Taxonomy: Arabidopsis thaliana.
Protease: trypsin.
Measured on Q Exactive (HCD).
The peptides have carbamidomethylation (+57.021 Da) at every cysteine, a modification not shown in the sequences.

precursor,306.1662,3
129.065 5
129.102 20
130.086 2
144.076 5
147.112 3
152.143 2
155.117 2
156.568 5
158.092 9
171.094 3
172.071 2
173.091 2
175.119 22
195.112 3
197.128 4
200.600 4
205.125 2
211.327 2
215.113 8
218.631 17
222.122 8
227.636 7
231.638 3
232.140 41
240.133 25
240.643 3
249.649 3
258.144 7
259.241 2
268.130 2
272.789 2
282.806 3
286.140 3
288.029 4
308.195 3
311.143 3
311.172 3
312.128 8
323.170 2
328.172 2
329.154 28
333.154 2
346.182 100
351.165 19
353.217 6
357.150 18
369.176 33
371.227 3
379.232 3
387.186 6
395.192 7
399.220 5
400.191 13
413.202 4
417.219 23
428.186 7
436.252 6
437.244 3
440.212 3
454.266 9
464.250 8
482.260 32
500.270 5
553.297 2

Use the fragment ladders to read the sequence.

Given a precursor m/z of 306.1662 and a charge of 3+, the neutral mass equals 915.477 Da.

y series, reading in from the C-terminus, initial value water plus a proton (19.018):
y1 175.119: +156.101 = R
y2 232.140: +57.021 = G
y3 346.182: +114.042 = N
y4 417.219: +71.037 = A
From the last y ion up to MH+: 499.27 = residues left unassigned

b ladder from the N-terminus, baseline proton = 1.007:
b2 258.144: +257.137 = perhaps E + K, or R + T (order unknown)
b3 387.186: +129.042 = E
b4 500.270: +113.084 = L/I

These singly charged ions give only part of the sequence: [257.137]ELANGR. I and L are not distinguished.

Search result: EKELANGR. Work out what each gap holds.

257.137 = EK (calculated 257.138)
Peptide mass: 915.477 Da (calculated).

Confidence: 0.99
Assigned peaks:
internal NG-CO	144.076
y1-NH3	158.092
internal NG	172.071
y1	175.119
y4-NH3++	200.600
y2-NH3	215.113
y2	232.140
b2-H2O	240.133
b2	258.144
y3-H2O	328.172
y3-NH3	329.154
y3	346.182
internal KEL-H2O	353.217
b3-H2O	369.176
internal KEL	371.227
b3	387.186
y4-NH3	400.191
y4	417.219
b4-H2O	482.260
b4	500.270
b5-H2O	553.297